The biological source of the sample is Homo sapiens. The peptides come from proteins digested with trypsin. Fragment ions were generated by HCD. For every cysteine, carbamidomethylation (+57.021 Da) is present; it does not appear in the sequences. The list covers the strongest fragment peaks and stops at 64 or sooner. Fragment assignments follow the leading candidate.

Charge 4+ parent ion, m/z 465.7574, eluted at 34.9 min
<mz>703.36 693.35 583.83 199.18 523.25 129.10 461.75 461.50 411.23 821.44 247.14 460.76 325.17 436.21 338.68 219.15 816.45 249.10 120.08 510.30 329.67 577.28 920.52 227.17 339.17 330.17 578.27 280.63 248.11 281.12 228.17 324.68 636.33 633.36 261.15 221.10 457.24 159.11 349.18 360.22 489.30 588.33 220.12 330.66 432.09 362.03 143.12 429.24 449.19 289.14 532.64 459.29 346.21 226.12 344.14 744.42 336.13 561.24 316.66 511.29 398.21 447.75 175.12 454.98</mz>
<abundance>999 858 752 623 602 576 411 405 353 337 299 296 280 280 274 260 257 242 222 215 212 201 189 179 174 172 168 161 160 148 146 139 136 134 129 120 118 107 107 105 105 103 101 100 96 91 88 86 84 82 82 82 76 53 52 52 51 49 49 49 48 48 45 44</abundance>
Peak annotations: y(1) (175.12); y(3) (349.18); y(4) (436.21); y(5) (523.25); y(6) (636.33); y(7) (693.35); y(8) (821.44); y(8)^2+ (411.23); y(9) (920.52); y(9)^2+ (460.76); y(10)^2+ (510.30); y(11)^2+ (583.83); y(12)^2+ (633.36); b(2)-18 (248.11); b(2)-17 (249.10); b(3)-17 (336.13); b(4)-18 (449.19); b(5)-18 (577.28); b(5)-17 (578.27); b(5)-18^2+ (289.14); b(6)-18^2+ (338.68); b(6)-17^2+ (339.17); b(8)-18^2+ (461.75); prec-17^4+ (461.50); VF-28 internal (219.15); KV internal (228.17); VF internal (247.14); VFV internal (346.21); imm F (120.08)
Match: QHSNKVFVVKGLSSSSR
Reliability: 0.99
Other contenders: none found
Explained intensity: 57% | Protein: Bridging integrator 2 (BIN2, Q9UBW5)